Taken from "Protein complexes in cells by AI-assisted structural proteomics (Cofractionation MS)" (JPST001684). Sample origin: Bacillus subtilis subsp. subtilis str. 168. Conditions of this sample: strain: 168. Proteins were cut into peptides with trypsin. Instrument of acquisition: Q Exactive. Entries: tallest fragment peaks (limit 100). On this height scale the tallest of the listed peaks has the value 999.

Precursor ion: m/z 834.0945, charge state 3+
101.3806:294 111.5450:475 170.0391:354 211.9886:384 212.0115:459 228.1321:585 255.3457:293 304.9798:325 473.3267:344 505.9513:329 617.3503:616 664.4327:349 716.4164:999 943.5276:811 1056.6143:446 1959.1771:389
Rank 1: AGDESIVDLSDNDIINIVLEDLK, weak, 60%; something else, weak, 40%
Precursor neutral mass: 2499.262 Da
Interpreted peaks: y5 at 617.3503; y6 at 716.4164; y8 at 943.5276; y9 at 1056.6143